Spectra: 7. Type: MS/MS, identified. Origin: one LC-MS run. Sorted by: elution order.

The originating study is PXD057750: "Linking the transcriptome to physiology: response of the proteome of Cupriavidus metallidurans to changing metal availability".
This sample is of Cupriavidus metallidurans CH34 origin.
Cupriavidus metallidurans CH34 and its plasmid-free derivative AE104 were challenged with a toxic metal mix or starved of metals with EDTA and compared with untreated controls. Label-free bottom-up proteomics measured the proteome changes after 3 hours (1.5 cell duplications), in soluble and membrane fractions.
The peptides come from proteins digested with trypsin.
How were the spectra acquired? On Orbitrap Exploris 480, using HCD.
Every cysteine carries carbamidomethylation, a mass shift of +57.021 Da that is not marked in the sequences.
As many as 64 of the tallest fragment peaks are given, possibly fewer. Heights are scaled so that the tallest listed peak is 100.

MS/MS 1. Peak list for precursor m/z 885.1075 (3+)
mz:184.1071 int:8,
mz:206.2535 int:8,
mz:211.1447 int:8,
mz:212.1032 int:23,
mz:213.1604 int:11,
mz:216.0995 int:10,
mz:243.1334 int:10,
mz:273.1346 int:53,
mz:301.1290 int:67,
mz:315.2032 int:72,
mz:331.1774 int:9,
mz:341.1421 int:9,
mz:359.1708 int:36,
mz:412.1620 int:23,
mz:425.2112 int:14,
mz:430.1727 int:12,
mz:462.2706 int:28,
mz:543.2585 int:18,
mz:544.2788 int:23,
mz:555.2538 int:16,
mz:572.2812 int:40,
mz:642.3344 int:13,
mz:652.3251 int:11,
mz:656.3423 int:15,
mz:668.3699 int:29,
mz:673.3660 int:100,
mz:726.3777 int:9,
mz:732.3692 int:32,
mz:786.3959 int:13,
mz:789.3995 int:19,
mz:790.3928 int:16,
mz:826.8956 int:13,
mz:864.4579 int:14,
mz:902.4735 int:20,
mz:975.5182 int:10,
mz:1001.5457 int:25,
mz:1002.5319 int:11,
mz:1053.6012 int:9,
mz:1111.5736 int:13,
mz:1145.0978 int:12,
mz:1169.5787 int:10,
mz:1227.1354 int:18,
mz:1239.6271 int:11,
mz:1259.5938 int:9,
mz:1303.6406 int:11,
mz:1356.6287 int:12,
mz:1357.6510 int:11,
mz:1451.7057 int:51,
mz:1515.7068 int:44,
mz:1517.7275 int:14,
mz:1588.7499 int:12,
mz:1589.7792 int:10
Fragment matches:
732.3692 y6
1303.6406 y11
652.3251 y11++
1515.7068 y13 +PD
826.8956 y14++ +H
301.1290 b2 +HY
430.1727 b3 +E
543.2585 b4 +I
642.3344 b5 +V
789.3995 b6 +F
902.4735 b7 +I
1001.5457 b8 +V
668.3699 y6-CH4SO
1111.5736 y10-CH4SO
412.1620 b3-H2O
273.1346 a2
Peptide candidates: {"HYEIVFIVHPDQSEQVPAM[+15.9949]IER": "90%"}

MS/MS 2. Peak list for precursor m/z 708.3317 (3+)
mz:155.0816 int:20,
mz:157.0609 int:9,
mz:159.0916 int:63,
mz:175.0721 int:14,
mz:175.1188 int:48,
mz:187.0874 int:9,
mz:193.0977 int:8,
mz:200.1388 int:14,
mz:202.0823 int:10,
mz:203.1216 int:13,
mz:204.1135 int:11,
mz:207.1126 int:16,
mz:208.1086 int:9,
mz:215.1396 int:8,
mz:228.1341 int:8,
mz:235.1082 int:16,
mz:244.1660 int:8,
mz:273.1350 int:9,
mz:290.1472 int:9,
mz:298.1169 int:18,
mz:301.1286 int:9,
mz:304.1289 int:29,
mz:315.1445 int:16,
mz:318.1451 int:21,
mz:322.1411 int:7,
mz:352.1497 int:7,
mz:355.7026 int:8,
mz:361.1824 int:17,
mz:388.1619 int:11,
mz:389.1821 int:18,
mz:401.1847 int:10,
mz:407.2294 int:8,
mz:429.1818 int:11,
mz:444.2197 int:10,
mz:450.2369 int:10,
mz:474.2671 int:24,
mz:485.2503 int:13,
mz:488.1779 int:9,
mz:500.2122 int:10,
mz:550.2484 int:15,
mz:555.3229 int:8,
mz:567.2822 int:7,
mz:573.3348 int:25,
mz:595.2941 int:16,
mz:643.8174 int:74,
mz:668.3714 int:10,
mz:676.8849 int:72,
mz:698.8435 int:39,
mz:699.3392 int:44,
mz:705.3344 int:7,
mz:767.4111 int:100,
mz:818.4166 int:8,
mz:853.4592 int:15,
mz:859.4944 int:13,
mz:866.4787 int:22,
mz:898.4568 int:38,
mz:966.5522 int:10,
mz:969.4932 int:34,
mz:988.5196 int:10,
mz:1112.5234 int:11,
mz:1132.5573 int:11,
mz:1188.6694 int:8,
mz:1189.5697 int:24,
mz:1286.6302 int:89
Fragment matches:
175.1188 y1 +R
290.1472 y2 +D
361.1824 y3 +A
474.2671 y4 +L
573.3348 y5 +V
355.7026 y6++ +H
767.4111 y7 +G
898.4568 y8 +M
969.4932 y9 +A
485.2503 y9++
1132.5573 y10 +Y
1189.5697 y11 +G
595.2941 y11++
1286.6302 y12 +P
643.8174 y12++
175.0721 b2 +SS
322.1411 b3 +F
555.3229 y5-H2O
698.8435 y13-H2O++
699.3392 y13-NH3++
157.0609 b2-H2O
304.1289 b3-H2O
155.0816 internal PG
202.0823 internal SN
207.1126 internal SF-CO
235.1082 internal SF
273.1350 internal NW-CO
301.1286 internal NW
315.1445 internal WQ
318.1451 internal PGY
388.1619 internal SNW
389.1821 internal PGYA
159.0916 imm W
Peptide candidates: {"SSFSNWQPGYAMGHVLADR": "99%"}

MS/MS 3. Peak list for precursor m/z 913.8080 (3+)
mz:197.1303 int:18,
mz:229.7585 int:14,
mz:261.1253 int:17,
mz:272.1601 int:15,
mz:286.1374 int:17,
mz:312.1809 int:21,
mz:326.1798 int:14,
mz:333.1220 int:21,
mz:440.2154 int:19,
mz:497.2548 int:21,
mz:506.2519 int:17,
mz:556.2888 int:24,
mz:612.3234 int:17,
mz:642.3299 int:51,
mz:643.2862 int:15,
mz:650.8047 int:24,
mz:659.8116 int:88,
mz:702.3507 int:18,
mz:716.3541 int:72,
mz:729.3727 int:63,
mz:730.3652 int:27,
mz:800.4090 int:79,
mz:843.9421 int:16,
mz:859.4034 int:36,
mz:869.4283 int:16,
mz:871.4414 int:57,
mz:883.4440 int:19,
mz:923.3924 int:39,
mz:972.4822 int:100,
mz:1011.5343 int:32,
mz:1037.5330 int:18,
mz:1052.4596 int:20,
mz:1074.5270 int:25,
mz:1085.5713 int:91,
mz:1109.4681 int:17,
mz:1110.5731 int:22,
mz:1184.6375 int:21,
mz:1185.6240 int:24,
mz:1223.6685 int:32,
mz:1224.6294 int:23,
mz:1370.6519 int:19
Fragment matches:
642.3299 y6
729.3727 y7 +S
800.4090 y8 +A
871.4414 y9 +A
972.4822 y10 +T
1085.5713 y11 +L
1184.6375 y12 +V
506.2519 b10++
1110.5731 b11 +V
1223.6685 b12 +I
612.3234 b12++
326.1798 y3-NH3
497.2548 b10-H2O++
261.1253 internal IM[+15.9949]
333.1220 internal M[+15.9949]GQ
440.2154 internal PDQV
Peptide candidates: {"AGVKPDQVSEVIM[+15.9949]GQVLTAASGQNPAR": "90%"}

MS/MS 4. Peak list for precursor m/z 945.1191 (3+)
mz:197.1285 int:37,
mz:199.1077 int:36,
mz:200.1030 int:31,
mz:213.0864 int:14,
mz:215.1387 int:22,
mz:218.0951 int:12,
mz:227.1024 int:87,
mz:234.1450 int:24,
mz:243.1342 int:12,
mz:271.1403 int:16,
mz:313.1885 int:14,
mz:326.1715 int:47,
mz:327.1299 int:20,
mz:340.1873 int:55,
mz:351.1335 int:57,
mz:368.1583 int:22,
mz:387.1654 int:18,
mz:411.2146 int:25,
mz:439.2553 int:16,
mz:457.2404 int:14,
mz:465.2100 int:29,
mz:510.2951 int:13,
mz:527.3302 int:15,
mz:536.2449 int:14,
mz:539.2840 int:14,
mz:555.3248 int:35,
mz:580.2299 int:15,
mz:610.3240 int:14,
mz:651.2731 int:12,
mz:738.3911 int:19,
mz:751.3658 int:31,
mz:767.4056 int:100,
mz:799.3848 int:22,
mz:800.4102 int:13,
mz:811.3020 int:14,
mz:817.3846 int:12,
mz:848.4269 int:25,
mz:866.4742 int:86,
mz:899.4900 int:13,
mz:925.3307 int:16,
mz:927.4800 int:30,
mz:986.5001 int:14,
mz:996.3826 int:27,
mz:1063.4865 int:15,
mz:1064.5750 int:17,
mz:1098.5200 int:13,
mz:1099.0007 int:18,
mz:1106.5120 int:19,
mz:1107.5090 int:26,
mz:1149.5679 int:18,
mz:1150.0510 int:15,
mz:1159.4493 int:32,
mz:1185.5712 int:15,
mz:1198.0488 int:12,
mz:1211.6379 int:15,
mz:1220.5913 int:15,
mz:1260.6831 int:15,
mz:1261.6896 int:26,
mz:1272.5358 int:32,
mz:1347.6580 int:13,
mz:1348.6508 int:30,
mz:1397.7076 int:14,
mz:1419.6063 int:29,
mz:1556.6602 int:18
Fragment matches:
234.1450 y2 +SK
465.2100 y4 +CA
651.2731 y6 +AD
811.3020 y7 +C
996.3826 y9 +AN
1159.4493 y10 +Y
1272.5358 y11 +L
1419.6063 y12 +F
1556.6602 y13 +H
1198.0488 y22++
197.1285 b2 +VP
326.1715 b3 +E
439.2553 b4 +L
510.2951 b5 +A
1397.7076 b14-NH3
271.1403 internal AQA
313.1885 internal LAQ
340.1873 internal PEL
539.2840 internal PELAQ
610.3240 internal PELAQA
Peptide candidates: {"VPELAQAAAALNQHFLYANCADCASK": "99%"}

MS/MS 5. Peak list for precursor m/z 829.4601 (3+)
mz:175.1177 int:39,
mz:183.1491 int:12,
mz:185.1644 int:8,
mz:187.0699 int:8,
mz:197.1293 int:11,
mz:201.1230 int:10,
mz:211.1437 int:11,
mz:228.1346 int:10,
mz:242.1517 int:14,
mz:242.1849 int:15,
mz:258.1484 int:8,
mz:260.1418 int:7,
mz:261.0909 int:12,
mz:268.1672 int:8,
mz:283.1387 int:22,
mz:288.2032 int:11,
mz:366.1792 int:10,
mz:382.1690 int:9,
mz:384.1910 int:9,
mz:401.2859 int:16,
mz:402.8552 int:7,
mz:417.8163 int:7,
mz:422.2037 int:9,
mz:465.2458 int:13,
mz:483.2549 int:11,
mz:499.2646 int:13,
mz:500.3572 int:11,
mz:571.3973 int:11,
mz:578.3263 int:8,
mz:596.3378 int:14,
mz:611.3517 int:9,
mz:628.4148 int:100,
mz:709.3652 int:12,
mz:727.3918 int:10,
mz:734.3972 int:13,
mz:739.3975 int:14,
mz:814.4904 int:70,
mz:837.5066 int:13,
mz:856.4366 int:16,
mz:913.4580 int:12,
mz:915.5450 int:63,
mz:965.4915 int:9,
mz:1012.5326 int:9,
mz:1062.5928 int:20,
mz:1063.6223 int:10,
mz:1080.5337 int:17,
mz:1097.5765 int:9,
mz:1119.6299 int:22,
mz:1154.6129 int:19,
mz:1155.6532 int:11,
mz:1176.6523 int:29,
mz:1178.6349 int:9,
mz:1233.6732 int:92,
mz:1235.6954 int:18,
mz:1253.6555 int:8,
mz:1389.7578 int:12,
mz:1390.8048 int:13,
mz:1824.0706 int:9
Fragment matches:
175.1177 y1 +R
288.2032 y2 +L
401.2859 y3 +L
500.3572 y4 +V
571.3973 y5 +A
628.4148 y6 +G
814.4904 y7 +W
915.5450 y8 +T
1062.5928 y9 +F
1119.6299 y10 +G
1176.6523 y11 +G
1233.6732 y12 +G
1389.7578 y14 +GV
242.1849 b2 +IK
837.5066 b8
1154.6129 b11 +MEG
1178.6349 y23-NH3++
1235.6954 b12-H2O
187.0699 internal EG
201.1230 internal TV
228.1346 internal GAV
261.0909 internal ME
283.1387 internal PGQ
483.2549 internal PGQTV
596.3378 internal PGQTVL
Peptide candidates: {"IKPGQTVLMEGVGGGFTWGAVLLR": "99%"}

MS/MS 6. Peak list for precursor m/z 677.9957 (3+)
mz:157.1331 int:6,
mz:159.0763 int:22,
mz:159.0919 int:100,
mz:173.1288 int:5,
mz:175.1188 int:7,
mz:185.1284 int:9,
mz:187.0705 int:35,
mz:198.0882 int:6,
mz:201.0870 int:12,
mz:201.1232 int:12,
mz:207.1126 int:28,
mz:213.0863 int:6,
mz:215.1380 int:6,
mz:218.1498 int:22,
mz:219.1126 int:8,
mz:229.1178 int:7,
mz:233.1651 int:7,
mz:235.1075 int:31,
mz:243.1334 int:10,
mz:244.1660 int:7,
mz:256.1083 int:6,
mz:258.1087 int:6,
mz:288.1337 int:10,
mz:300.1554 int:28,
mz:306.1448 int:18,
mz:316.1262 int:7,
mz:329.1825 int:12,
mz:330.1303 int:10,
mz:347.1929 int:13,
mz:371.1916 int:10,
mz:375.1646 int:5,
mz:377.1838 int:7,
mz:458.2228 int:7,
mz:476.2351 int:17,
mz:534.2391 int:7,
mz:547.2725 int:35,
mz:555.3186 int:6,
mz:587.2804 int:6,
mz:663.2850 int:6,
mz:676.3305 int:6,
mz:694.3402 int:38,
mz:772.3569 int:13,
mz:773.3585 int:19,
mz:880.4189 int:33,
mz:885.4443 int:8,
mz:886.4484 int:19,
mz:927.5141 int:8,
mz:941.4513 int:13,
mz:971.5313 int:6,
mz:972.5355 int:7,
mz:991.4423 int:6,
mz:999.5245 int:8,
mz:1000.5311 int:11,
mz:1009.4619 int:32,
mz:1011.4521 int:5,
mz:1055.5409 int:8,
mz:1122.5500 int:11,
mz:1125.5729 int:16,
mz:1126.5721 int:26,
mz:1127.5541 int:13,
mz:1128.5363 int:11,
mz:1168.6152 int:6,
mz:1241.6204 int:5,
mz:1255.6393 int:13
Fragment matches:
218.1498 y2 +AK
347.1929 y3 +E
476.2351 y4 +E
547.2725 y5 +A
694.3402 y6 +F
880.4189 y7 +W
1009.4619 y8 +E
1122.5500 y9 +I
187.0705 b2 +GE
300.1554 b3 +I
371.1916 b4 +A
676.3305 b7 +YAA
201.1232 y2-NH3
329.1825 y3-H2O
458.2228 y4-H2O
991.4423 y8-H2O
587.2804 b6-H2O
159.0763 a2
157.1331 internal IA-CO
185.1284 internal IA
201.0870 internal AE
207.1126 internal AY-CO
215.1380 internal EI-CO
219.1126 internal FA
235.1075 internal AY
243.1334 internal EI
306.1448 internal AYA
330.1303 internal AEE
377.1838 internal AYAA
159.0919 imm W
Peptide candidates: {"GEIAYAASFIEWFAEEAK": "99%"}

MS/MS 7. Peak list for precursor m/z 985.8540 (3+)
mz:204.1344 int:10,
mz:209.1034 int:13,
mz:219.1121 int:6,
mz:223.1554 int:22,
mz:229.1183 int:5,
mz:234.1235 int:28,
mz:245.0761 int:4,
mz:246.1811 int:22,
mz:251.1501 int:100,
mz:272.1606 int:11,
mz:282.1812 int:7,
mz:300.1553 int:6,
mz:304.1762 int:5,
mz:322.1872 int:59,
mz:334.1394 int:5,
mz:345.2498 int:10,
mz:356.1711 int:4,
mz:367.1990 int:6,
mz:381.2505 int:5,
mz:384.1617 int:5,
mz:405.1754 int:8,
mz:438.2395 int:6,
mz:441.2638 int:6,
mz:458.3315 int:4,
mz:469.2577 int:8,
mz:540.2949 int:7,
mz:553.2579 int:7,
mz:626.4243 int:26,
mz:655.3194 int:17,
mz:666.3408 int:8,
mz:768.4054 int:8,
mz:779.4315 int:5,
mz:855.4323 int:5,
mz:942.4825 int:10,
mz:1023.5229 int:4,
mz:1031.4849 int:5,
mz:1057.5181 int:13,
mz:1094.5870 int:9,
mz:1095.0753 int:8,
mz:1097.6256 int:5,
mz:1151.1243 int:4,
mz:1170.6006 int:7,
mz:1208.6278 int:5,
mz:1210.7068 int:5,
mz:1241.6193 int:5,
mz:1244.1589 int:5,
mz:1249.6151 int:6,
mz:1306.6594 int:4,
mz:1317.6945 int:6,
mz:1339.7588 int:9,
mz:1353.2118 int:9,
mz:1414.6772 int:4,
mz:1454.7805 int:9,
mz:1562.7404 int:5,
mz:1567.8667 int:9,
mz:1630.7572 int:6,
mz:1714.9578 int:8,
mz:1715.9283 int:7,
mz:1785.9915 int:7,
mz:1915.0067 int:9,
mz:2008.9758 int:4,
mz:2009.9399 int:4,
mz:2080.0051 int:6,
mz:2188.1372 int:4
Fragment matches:
246.1811 y2 +VK
345.2498 y3 +V
458.3315 y4 +L
626.4243 y6 +PA
1097.6256 y10
1210.7068 y11 +L
1339.7588 y12 +E
1454.7805 y13 +D
1567.8667 y14 +L
1714.9578 y15 +F
1785.9915 y16 +A
1915.0067 y17 +E
2188.1372 y20 +SSV
1094.5870 y20++
1151.1243 y21++ +I
1208.6278 y22++ +D
1244.1589 y23++ +A
1317.6945 y24++ +F
1353.2118 y25++ +A
251.1501 b2 +LH
322.1872 b3 +A
469.2577 b4 +F
540.2949 b5 +A
655.3194 b6 +D
768.4054 b7 +I
855.4323 b8 +S
942.4825 b9 +S
1170.6006 b11 +VE
1241.6193 b12 +A
1249.6151 b23++
304.1762 b3-H2O
1023.5229 b10-H2O
223.1554 a2
441.2638 a4
209.1034 internal HA
219.1121 internal AF
229.1183 internal DI
245.0761 internal DE
282.1812 internal PAL
300.1553 internal ADI
334.1394 internal FAD
356.1711 internal HAF
381.2505 internal PALV
405.1754 internal AFAD
Peptide candidates: {"LHAFADISSVEAFLDELAERDPALVVK": "99%"}
Probably mixed in: SALVDANTAMGLALSEDEIDYLLDAYGK, 3+, precursor 986.81. Ions: y2 204.1344, b3 272.1606, y3 367.1990, y5 553.2579, y7 779.4315, b11 1031.4849, y9 1057.5181, y12 1414.6772, y14 1630.7572